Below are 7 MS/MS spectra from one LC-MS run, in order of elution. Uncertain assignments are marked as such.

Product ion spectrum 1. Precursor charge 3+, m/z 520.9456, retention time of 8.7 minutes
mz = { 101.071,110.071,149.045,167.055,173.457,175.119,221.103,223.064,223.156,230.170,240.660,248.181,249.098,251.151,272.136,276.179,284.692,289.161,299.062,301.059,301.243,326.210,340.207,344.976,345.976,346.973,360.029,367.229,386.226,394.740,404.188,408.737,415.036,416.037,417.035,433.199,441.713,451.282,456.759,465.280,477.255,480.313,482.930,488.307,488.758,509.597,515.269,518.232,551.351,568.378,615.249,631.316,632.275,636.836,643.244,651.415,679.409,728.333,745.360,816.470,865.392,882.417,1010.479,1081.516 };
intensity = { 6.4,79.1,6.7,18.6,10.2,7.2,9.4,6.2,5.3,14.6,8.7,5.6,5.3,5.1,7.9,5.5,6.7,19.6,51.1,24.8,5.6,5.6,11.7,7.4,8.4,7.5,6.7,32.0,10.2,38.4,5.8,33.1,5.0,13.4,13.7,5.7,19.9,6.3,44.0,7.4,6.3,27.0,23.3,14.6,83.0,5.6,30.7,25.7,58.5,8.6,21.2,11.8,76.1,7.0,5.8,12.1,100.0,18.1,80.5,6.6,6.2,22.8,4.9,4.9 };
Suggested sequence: (tmt)-HLAQHLNNDRN
How sure: 99%
PTMs: a TMT 6/10/11-plex tag on the N-terminus; Backbone bonds with an ion: 9 of 10; Taxon: Homo sapiens
Assignments: 289.161 (y2 +RN), 404.188 (y3 +D), 518.232 (y4 +N), 632.275 (y5 +N), 745.360 (y6 +L), 882.417 (y7 +H), 441.713 (y7²⁺), 1010.479 (y8 +Q), 1081.516 (y9 +A), 367.229 (b1 +(tmt)-H), 480.313 (b2 +L), 240.660 (b2²⁺), 551.351 (b3 +A), 276.179 (b3²⁺), 679.409 (b4 +Q), 340.207 (b4²⁺), 816.470 (b5 +H), 408.737 (b5²⁺), 465.280 (b6²⁺ +L), 636.836 (b9²⁺ +NND), 272.136 (y2-NH3), 615.249 (y5-NH3), 728.333 (y6-NH3), 865.392 (y7-NH3), 433.199 (y7-NH3²⁺), 651.415 (a4), 515.269 (prec-NH3³⁺), 223.156 (internal HL-CO), 251.151 (internal HL), 101.071 (imm(Q)), 110.071 (imm(H)), 230.170 (whole tag)

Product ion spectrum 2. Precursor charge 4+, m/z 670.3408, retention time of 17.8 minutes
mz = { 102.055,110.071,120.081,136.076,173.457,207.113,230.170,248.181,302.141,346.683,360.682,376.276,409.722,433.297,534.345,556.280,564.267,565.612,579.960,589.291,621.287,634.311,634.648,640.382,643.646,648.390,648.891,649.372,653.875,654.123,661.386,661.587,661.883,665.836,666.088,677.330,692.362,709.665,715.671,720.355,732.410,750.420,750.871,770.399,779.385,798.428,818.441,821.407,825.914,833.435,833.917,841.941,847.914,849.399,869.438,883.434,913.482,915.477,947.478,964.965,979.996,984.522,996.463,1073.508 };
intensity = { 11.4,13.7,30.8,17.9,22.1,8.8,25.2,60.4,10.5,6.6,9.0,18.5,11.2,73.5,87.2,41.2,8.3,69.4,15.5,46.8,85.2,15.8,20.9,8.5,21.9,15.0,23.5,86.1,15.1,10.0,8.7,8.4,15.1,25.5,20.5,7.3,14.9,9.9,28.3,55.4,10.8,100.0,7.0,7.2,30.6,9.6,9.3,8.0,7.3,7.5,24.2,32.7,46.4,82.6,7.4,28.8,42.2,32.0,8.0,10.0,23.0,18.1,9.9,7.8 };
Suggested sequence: TK(tmt)SC(cam)SGVEFSTSGHAYTDTGK(tmt)
How sure: 80%
Assignments: 376.276 (y1 +K(tmt)), 433.297 (y2 +G), 534.345 (y3 +T), 649.372 (y4 +D), 750.420 (y5 +T), 913.482 (y6 +Y), 984.522 (y7 +A), 750.871 (b12²⁺), 779.385 (b13²⁺ +G), 847.914 (b14²⁺ +H), 565.612 (b14³⁺), 883.434 (b15²⁺ +A), 589.291 (b15³⁺), 964.965 (b16²⁺ +Y), 643.646 (b16³⁺), 677.330 (b17³⁺ +T), 715.671 (b18³⁺ +D), 732.410 (y5-H2O), 665.836 (prec-H2O⁴⁺), 666.088 (prec-NH3⁴⁺), 102.055 (imm(E)), 110.071 (imm(H)), 120.081 (imm(F)), 136.076 (imm(Y))

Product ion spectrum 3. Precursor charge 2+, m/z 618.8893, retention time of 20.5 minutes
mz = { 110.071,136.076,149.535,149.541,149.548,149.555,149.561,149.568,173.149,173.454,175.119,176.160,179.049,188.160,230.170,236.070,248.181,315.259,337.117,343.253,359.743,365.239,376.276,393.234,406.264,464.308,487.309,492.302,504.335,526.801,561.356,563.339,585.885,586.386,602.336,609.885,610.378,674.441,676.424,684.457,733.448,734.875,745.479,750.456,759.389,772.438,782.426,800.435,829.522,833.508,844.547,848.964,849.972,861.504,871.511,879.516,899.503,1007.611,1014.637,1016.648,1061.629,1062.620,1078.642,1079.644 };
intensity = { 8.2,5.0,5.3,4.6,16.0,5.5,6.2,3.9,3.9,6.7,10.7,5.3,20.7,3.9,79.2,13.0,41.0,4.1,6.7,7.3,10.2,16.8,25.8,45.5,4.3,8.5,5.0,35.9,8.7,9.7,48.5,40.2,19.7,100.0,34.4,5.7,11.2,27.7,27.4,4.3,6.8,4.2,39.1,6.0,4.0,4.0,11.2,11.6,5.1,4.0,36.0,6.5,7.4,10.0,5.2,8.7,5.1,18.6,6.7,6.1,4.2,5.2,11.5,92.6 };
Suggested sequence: (tmt)-YVAIGQK(tmt)
How sure: 99%
PTMs: a TMT 6/10/11-plex tag on the N-terminus and a TMT 6/10/11-plex tag on K7; Backbone bonds with an ion: 6 of 6; Taxon: Homo sapiens
Assignments: 376.276 (y1 +K(tmt)), 504.335 (y2 +Q), 561.356 (y3 +G), 674.441 (y4 +I), 745.479 (y5 +A), 844.547 (y6 +V), 393.234 (b1 +(tmt)-Y), 492.302 (b2 +V), 563.339 (b3 +A), 676.424 (b4 +I), 733.448 (b5 +G), 861.504 (b6 +Q), 487.309 (y2-NH3), 365.239 (a1), 464.308 (a2), 833.508 (a6), 609.885 (prec-H2O²⁺), 610.378 (prec-NH3²⁺), 136.076 (imm(Y)), 230.170 (whole tag)

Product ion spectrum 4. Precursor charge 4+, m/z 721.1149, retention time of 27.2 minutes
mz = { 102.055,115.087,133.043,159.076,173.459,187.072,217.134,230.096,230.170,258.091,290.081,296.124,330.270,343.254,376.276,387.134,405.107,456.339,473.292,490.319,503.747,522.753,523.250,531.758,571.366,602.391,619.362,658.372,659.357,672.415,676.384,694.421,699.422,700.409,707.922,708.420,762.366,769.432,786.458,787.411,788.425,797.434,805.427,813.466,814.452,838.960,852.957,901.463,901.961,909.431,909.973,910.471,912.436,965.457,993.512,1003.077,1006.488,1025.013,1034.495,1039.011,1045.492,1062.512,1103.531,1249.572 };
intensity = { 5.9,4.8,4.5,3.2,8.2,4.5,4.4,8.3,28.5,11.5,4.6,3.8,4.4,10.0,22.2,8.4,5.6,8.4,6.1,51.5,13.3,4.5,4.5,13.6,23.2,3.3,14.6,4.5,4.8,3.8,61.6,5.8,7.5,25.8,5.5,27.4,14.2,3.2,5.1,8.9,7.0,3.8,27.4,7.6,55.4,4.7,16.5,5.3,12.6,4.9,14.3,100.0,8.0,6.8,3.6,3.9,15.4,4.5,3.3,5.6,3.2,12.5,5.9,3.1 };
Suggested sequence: (tmt)-LLN(deam)ENPFK(tmt)C(cam)EDPC(cam)EGENK(tmt)
How sure: 98%
PTMs: a TMT 6/10/11-plex tag on the N-terminus, deamidation on N3, a TMT 6/10/11-plex tag on K8, carbamidomethylation on C9, carbamidomethylation on C13 and a TMT 6/10/11-plex tag on K18; Backbone bonds with an ion: 15 of 17; Taxon: Homo sapiens
Assignments: 376.276 (y1 +K(tmt)), 490.319 (y2 +N), 619.362 (y3 +E), 676.384 (y4 +G), 805.427 (y5 +E), 965.457 (y6 +C(cam)), 1062.512 (y7 +P), 531.758 (y7²⁺), 912.436 (y11²⁺), 1034.495 (y13²⁺ +PF), 343.254 (b1 +(tmt)-L), 456.339 (b2 +L), 571.366 (b3 +N(deam)), 700.409 (b4 +E), 814.452 (b5 +N), 708.420 (b8²⁺ +PFK(tmt)), 852.957 (b10²⁺ +C(cam)E), 910.471 (b11²⁺ +D), 1039.011 (b13²⁺ +PC(cam)), 1103.531 (b14²⁺ +E), 473.292 (y2-NH3), 658.372 (y4-H2O), 659.357 (y4-NH3), 787.411 (y5-H2O), 1045.492 (y7-NH3), 522.753 (y7-H2O²⁺), 523.250 (y7-NH3²⁺), 901.463 (b11-H2O²⁺), 901.961 (b11-NH3²⁺), 672.415 (a4), 786.458 (a5), 159.076 (internal EG-CO), 187.072 (internal EG), 230.096 (internal PC(cam)-CO), 258.091 (internal PC(cam)), 290.081 (internal C(cam)E), 387.134 (internal PC(cam)E), 405.107 (internal C(cam)ED), 602.391 (internal PFK(tmt)), 762.366 (internal K(tmt)C(cam)ED), 1006.488 (internal PFK(tmt)C(cam)ED), 102.055 (imm(E)), 133.043 (imm(C(cam))), 230.170 (whole tag)

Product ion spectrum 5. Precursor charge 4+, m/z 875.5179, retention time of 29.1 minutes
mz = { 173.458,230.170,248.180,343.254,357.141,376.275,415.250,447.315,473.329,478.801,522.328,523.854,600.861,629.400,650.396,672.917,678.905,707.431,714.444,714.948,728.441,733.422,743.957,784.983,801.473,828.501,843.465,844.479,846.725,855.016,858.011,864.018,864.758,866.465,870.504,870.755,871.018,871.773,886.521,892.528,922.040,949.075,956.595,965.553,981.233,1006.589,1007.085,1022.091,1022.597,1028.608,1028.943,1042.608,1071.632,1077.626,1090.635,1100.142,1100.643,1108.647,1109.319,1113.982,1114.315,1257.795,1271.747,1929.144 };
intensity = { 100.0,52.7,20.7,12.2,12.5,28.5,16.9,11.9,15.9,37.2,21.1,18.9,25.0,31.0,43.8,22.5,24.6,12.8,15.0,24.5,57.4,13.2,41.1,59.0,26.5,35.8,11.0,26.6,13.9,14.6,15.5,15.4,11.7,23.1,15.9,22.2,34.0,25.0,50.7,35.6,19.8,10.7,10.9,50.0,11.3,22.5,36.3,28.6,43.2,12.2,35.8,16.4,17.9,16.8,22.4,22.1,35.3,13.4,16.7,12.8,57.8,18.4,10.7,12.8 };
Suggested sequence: (tmt)-GQPSK(tmt)PFVGVLSAGIN(deam)AASPNK(tmt)ELAK(tmt) as its M+1 isotope
How sure: 90%
PTMs: a TMT 6/10/11-plex tag on the N-terminus, a TMT 6/10/11-plex tag on K5, deamidation on N16, a TMT 6/10/11-plex tag on K22 and a TMT 6/10/11-plex tag on K26; Backbone bonds with an ion: 17 of 25; Taxon: Escherichia coli
Assignments: 376.275 (y1 +K(tmt)), 447.315 (y2 +A), 523.854 (y5²⁺ +K(tmt)EL), 1257.795 (y7 +PN), 629.400 (y7²⁺), 672.917 (y8²⁺ +S), 743.957 (y10²⁺ +AA), 801.473 (y11²⁺ +N(deam)), 858.011 (y12²⁺ +I), 886.521 (y13²⁺ +G), 922.040 (y14²⁺ +A), 965.553 (y15²⁺ +S), 1022.091 (y16²⁺ +L), 1071.632 (y17²⁺ +V), 1100.142 (y18²⁺ +G), 1271.747 (y21²⁺ +PFV), 1028.608 (y24³⁺ +PSK(tmt)), 415.250 (b2 +(tmt)-GQ), 956.595 (b5 +PSK(tmt)), 478.801 (b5²⁺), 600.861 (b7²⁺ +PF), 650.396 (b8²⁺ +V), 678.905 (b9²⁺ +G), 728.441 (b10²⁺ +V), 784.983 (b11²⁺ +L), 828.501 (b12²⁺ +S), 864.018 (b13²⁺ +A), 892.528 (b14²⁺ +G), 949.075 (b15²⁺ +I), 1006.589 (b16²⁺ +N(deam)), 1077.626 (b18²⁺ +AA), 855.016 (b13-H2O²⁺), 871.018 (prec-NH3⁴⁺), 230.170 (whole tag), 1007.085 (b16²⁺ M+1), 1022.597 (y16²⁺ M+1), 1028.943 (y24³⁺ M+1), 1100.643 (y18²⁺ M+1)

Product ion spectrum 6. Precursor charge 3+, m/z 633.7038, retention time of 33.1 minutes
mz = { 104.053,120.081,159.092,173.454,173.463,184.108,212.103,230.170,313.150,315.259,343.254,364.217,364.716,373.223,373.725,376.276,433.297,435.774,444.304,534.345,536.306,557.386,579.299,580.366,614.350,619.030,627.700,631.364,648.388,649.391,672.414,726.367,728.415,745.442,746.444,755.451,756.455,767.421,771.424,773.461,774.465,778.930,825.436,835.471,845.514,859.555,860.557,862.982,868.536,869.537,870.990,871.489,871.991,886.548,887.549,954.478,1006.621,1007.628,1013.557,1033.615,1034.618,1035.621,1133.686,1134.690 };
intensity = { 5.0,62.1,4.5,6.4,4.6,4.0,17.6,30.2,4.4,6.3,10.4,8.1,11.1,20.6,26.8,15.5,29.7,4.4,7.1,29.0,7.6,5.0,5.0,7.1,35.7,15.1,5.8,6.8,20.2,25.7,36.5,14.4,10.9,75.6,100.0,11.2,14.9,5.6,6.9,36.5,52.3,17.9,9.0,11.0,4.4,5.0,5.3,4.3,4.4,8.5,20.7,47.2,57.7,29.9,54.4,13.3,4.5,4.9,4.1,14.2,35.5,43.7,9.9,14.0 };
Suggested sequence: unassigned

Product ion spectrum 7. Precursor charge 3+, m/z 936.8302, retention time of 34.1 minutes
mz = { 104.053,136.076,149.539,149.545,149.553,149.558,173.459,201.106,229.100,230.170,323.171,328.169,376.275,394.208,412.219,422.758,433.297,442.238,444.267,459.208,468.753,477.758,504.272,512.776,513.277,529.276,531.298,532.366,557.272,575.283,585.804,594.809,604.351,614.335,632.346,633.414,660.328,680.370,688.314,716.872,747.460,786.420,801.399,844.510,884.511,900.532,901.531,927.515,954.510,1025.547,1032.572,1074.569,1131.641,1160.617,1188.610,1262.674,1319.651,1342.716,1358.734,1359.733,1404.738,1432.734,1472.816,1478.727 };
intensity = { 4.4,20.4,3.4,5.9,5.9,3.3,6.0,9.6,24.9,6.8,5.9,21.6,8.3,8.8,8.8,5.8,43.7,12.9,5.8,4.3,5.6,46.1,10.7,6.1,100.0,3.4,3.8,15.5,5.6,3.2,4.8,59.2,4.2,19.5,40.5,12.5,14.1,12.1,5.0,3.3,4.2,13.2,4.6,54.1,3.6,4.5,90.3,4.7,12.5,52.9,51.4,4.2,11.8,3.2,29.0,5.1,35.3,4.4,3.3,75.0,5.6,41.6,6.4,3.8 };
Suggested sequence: (tmt)-VDSTPGPAAYMLPM(ox)VMGPNTVGK(tmt) as its M+1 isotope
How sure: 75%
Lower-ranked matches: (tmt)-VDSTPGPAAYM(ox)LPMVMGPNTVGK(tmt) as its M+1 isotope - 20%
These differ only in where the modification sits.
Taxon: Homo sapiens
Assignments, taking the likeliest candidate: 376.275 (y1 +K(tmt)), 433.297 (y2 +G), 532.366 (y3 +V), 633.414 (y4 +T), 747.460 (y5 +N), 844.510 (y6 +P), 422.758 (y6²⁺), 901.531 (y7 +G), 1032.572 (y8 +M), 1131.641 (y9 +V), 444.267 (b2 +(tmt)-VD), 531.298 (b3 +S), 632.346 (b4 +T), 786.420 (b6 +PG), 954.510 (b8 +PA), 1025.547 (b9 +A), 1188.610 (b10 +Y), 1319.651 (b11 +M), 1432.734 (b12 +L), 884.511 (y7-NH3), 614.335 (b4-H2O), 604.351 (a4), 1160.617 (a10), 1404.738 (a12), 323.171 (internal PGPA), 394.208 (internal PGPAA), 412.219 (internal PNTV), 557.272 (internal PGPAAY), 104.053 (imm(M)), 136.076 (imm(Y)), 230.170 (whole tag)

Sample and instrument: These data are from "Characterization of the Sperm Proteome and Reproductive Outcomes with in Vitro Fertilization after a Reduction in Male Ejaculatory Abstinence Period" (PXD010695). The sample was prepared from Homo sapiens. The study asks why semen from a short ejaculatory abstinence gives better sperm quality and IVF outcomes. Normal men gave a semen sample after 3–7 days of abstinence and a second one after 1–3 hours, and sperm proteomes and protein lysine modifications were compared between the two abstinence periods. Recorded for this sample: material: sperm from semen; clinical group: normal. Cleavage enzyme: trypsin. Acquisition details: instrument Orbitrap Fusion, fragmentation HCD.